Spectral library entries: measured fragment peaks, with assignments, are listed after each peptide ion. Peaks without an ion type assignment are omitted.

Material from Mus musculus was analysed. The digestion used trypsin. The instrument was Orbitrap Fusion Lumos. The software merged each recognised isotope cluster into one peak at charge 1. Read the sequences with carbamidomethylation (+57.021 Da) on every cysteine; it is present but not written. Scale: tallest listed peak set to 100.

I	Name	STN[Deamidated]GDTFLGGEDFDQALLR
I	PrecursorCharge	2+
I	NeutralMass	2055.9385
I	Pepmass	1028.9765
|m/z|int|label|
|---:|---:|---:|
|175.118|3|y1|
|189.086|1|b2|
|274.102|1|int TN[Deamidated]G|
|288.201|2|y2|
|389.129|2|int TN[Deamidated]GD|
|472.322|1|y4|
|476.161|1|b5|
|577.211|2|b6|
|600.379|7|y5|
|706.265|6|b7-H2O|
|724.277|4|b7|
|819.350|4|b8-H2O|
|837.362|1|b8|
|862.470|5|y7|
|977.499|9|y8|
|1106.538|5|y9|
|1163.565|23|y10|
|1220.585|100|y11|
|1333.670|52|y12|
|1480.736|25|y13|
|1581.792|7|y14|
P(correct): 95%